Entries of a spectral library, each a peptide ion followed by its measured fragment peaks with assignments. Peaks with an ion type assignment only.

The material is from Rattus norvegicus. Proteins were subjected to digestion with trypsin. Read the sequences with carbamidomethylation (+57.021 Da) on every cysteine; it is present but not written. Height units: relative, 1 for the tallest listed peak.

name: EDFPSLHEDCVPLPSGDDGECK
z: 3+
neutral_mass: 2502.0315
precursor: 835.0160
ms2:
  102.055: 0.11  # a1
  110.071: 0.33  # imm. H
  120.081: 1.00  # imm. F
  129.102: 0.27  # y1-H2O
  130.086: 0.10  # y1-NH3
  133.043: 0.30  # imm. C(cam)
  147.112: 0.14  # y1
  157.097: 0.12  # internal-PS-CO
  183.149: 0.46  # internal-PL-CO
  185.092: 0.16  # internal-PS
  211.143: 0.15  # internal-PL
  217.081: 0.15  # a2
  227.065: 0.12  # b2-H2O
  245.076: 0.28  # b2
  263.102: 0.14  # internal-DF
  307.142: 0.30  # y2
  357.139: 0.15  # internal-PSGD
  392.144: 0.13  # b3
  472.166: 0.12  # internal-PSGDD
  482.686: 0.27  # y9++
  493.206: 0.30  # y4
  608.232: 0.18  # y5
  780.280: 0.16  # y7
  867.312: 0.25  # y8
  964.364: 0.87  # y9
  1174.501: 0.18  # y11
  1230.468: 0.14  # b10
How sure: 0.99

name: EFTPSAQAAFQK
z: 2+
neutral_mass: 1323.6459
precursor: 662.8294
ms2:
  101.071: 0.20  # imm. Q
  102.055: 0.11  # a1
  120.081: 0.72  # imm. F
  129.102: 0.27  # y1-H2O
  130.086: 0.11  # y1-NH3
  147.112: 0.18  # y1
  157.097: 0.14  # internal-PS-CO
  167.081: 0.09  # internal-PS-H2O
  185.092: 0.13  # internal-PS
  200.102: 0.09  # internal-AQ
  249.123: 1.00  # a2
  257.160: 0.11  # y2-H2O
  258.144: 0.23  # y2-NH3
  259.107: 0.25  # b2-H2O
  275.170: 0.12  # y2
  276.134: 0.12  # internal-FQ
  277.118: 0.26  # b2
  360.154: 0.15  # b3-H2O
  384.186: 0.15  # internal-PSAQ
  422.238: 0.17  # y3
  455.223: 0.10  # internal-PSAQA
  474.250: 0.12  # y9++
  493.275: 0.16  # y4
  526.261: 0.14  # internal-PSAQAA
  564.312: 0.18  # y5
  675.342: 0.07  # y6-NH3
  692.370: 0.10  # y6
  763.406: 0.16  # y7
  850.438: 0.20  # y8
  947.492: 0.27  # y9
How sure: 0.99

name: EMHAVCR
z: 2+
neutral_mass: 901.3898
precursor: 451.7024
ms2:
  102.055: 0.06  # a1
  110.071: 1.00  # imm. H
  133.043: 0.05  # imm. C(cam)
  158.092: 0.04  # y1-NH3
  175.118: 0.19  # y1
  181.108: 0.08  # internal-HA-CO
  209.103: 0.13  # internal-HA
  233.095: 0.08  # a2
  318.122: 0.09  # y2-NH3
  321.659: 0.26  # y5++
  335.148: 0.08  # y2
  380.137: 0.13  # b3-H2O
  398.148: 0.06  # b3
  434.216: 0.21  # y3
  442.695: 0.04  # parent-H2O++
  505.254: 0.42  # y4
  642.312: 0.14  # y5
How sure: 0.99